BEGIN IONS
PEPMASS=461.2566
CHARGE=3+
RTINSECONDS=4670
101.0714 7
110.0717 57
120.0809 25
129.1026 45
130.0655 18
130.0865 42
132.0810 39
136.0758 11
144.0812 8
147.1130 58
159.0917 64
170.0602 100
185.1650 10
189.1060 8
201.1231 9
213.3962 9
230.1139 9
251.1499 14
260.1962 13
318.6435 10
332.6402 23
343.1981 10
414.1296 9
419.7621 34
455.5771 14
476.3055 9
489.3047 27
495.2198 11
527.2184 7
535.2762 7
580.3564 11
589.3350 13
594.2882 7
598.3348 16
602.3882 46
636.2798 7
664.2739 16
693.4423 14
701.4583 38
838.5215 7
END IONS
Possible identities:
#1 WEDIHVITGALK (confidence 0.99)
Modifications: none | Elemental formula: C64H100N16O18 | Calculated monoisotopic mass: 1380.7402 Da | Precursor error: +5.7 ppm | Explained intensity: 60% | Cleavages seen: 8 of 11
Fragment ions: 110.0717 (imm H), 129.1026 (y1-H2O+), 130.0865 (y1-NH3+), 147.1130 (y1+), 159.0917 (imm W), 230.1139 (int TGA), 251.1499 (int IH), 260.1962 (y2+), 343.1981 (int ITGA), 419.7621 (y8++), 455.5771 (precursor-NH3+++), 476.3055 (y9++), 489.3047 (y5+), 495.2198 (int EDIH), 589.3350 (y11-H2O++), 598.3348 (y11++), 602.3882 (y6+), 701.4583 (y7+), 838.5215 (y8+)

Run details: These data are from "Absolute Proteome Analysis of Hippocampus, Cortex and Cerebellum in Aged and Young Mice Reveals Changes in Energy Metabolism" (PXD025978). Species sampled: Mus musculus. Sample details: strain: C57BL/10J; extract: SDS lysate, MED FASP LysC and trypsin digest. Proteolysis: trypsin. The mass spectrometer used was Q Exactive HF, with HCD as the fragmentation method.